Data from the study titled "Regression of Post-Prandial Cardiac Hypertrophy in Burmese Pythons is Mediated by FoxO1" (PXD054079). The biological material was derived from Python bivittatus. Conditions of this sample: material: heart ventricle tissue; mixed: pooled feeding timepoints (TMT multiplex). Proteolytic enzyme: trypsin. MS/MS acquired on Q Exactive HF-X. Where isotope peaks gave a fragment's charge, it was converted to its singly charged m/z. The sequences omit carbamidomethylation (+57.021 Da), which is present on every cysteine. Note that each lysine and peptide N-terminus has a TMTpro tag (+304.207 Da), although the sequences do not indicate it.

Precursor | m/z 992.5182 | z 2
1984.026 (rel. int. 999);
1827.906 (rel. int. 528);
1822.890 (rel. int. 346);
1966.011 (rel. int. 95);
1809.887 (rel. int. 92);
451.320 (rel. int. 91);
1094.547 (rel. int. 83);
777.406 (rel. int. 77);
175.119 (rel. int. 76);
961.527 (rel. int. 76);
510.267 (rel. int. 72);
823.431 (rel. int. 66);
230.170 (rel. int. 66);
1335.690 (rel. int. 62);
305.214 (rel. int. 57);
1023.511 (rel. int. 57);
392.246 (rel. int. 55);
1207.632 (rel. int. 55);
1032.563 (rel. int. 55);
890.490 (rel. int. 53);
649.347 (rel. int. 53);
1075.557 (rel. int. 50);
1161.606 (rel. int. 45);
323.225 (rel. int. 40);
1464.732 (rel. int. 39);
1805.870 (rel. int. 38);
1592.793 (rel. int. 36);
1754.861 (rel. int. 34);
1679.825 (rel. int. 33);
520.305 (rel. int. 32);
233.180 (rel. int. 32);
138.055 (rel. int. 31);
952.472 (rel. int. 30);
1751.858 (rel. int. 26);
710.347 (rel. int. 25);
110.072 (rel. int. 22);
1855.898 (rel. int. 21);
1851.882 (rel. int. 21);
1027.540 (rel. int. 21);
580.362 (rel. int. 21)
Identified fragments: 175.119: y1 +R, 510.267: y4 +YTA, 710.347: y6 +AE, 823.431: y7 +L, 952.472: y8 +E, 1023.511: y9 +A, 1094.547: y10 +A, 1207.632: y11 +L, 1335.690: y12 +Q, 1464.732: y13 +E, 1592.793: y14 +Q, 392.246: b1 +S, 520.305: b2 +Q, 649.347: b3 +E, 777.406: b4 +Q, 890.490: b5 +L, 961.527: b6 +A, 1032.563: b7 +A, 1161.606: b8 +E, 1984.026: precursor, 305.214: cleaved tag
Candidate: SQEQLAAELAEYTAR, probability 99%
Modifications: only the fixed ones
Error: -0.8 ppm
Backbone bonds with an ion: 11 of 14
Organism: Python bivittatus